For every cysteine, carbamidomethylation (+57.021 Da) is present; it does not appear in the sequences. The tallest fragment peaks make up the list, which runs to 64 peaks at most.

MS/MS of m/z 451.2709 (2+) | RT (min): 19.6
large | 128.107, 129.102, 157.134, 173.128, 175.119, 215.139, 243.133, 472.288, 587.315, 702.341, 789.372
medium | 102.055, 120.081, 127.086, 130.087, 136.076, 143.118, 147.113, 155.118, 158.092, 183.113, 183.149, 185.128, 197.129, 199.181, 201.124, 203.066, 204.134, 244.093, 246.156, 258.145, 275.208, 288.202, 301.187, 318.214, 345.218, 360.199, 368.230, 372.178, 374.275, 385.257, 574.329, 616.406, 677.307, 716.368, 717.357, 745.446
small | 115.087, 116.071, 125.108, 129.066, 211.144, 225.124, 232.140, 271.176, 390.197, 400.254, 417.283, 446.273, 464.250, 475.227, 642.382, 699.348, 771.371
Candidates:
  LEEIVK[+43.0058]K (probable)
Explained intensity: 24%
Bond coverage: 5 of 6
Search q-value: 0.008
Taxon: Phaeodactylum tricornutum
Residues the ladder does not order: L1-E2
What each peak is: 102.055 -> E immonium | 129.102 -> y1-H2O | 130.087 -> y1-NH3 | 147.113 -> y1 | 215.139 -> a2 | 225.124 -> b2-H2O | 243.133 -> b2 | 301.187 -> y2-NH3 | 318.214 -> y2 | 372.178 -> b3 | 400.254 -> y3-NH3 | 417.283 -> y3 | 642.382 -> y5-NH3

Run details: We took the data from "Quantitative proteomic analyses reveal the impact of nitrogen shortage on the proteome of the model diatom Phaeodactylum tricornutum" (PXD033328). This sample is of Phaeodactylum tricornutum origin. Sample conditions: strain: Pt1 CCMP2561; material: cells; time: 7 days. The digesting enzyme was trypsin. Spectra were acquired by HCD fragmentation; the instrument was Q Exactive HF.